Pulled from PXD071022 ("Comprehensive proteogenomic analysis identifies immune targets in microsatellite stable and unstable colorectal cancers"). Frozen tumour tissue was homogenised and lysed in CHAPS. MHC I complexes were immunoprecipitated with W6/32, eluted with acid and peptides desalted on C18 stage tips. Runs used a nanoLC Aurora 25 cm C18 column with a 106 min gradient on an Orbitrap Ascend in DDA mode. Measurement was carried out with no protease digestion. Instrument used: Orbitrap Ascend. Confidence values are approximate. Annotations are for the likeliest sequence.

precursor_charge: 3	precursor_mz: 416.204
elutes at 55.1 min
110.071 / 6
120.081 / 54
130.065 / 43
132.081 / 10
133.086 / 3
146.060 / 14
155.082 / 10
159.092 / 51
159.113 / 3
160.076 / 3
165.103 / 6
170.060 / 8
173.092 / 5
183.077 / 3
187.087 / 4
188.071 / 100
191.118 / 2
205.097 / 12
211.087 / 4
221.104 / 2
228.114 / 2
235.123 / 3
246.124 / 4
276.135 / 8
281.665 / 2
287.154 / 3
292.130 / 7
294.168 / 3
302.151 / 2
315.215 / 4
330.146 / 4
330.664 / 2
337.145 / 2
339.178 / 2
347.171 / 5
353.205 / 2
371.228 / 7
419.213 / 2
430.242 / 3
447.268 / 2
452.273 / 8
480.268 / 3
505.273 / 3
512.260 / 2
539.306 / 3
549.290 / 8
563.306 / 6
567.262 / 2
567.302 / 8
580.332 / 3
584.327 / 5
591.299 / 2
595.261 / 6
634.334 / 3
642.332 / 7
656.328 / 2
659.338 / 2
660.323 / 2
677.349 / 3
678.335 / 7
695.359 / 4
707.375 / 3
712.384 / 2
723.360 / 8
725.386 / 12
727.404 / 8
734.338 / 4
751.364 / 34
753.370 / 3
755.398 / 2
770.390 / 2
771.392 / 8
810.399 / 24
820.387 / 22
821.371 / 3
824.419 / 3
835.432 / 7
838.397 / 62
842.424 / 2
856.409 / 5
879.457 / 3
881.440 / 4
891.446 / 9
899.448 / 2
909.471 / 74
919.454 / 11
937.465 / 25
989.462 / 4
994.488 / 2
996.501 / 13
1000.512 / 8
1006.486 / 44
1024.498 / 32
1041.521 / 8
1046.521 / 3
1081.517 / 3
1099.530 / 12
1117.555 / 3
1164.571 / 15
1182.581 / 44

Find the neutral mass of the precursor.
First m/z − 1.00728, then × 3: 1245.590 Da.

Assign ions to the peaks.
{"110.071": "imm H", "120.081": "imm F", "159.092": "imm W", "173.092": "a2", "183.077": "b2-H2O", "187.087": "y1-H2O", "205.097": "y1", "292.130": "y2", "330.146": "b3-H2O", "347.171": "int(AFQ)", "430.242": "int(RSVS)", "480.268": "int(HRSV)", "595.261": "b5-H2O", "634.334": "y5", "751.364": "b6-H2O", "771.392": "y6", "838.397": "b7-H2O", "856.409": "b7", "881.440": "y7-H2O", "899.448": "y7", "937.465": "b8-H2O", "1024.498": "b9-H2O", "1046.521": "y8", "1117.555": "y9"}

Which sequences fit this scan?
EAFQHRSVSW
Reliability: near certain

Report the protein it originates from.
Signal transducer and activator of transcription 6 (STAT6, P42226), residues 490 to 499.